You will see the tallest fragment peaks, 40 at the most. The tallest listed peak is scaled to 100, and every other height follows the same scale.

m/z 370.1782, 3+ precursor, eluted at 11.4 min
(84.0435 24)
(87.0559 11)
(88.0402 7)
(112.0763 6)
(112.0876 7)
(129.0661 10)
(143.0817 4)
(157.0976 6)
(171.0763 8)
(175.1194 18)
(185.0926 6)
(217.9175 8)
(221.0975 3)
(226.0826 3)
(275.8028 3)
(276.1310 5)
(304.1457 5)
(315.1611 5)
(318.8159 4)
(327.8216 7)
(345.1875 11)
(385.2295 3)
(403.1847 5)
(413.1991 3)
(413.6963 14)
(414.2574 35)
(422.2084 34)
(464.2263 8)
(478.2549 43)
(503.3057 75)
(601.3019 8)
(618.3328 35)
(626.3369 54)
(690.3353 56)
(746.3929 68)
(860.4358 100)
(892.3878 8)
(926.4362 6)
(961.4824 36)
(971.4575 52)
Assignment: M[+15.9949]TNGADTARR
Probability correct: 0.99
Alternative assignments: none close
Mods: oxidation on M1
Share of listed intensity explained: 54%
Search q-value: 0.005
Protein: Serine/threonine-protein phosphatase 6 regulatory ankyrin repeat subunit C (ANKRD52, Q8NB46)
Residues: 359-368
Species: Homo sapiens
Fragment ions: y1+ (175.1194), y4+ (503.3057), y5+ (618.3328), y6++ (345.1875), y7+ (746.3929), y8+ (860.4358), y9+ (961.4824), y3-NH3+ (385.2295), y5-NH3+ (601.3019), y8-NH3++ (422.2084), b2-CH4SO+ (185.0926), a2+ (221.0975), GA internal (129.0661), immonium N (87.0559), immonium D (88.0402), immonium R-NH3 (112.0876)

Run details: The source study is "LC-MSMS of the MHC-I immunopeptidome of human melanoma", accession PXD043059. The biological source of the sample is Homo sapiens. Experimental condition: extract: MHC class I immunoprecipitated peptides. No protease digestion was performed before the peptides were measured. The instrument in this experiment was orbitrap.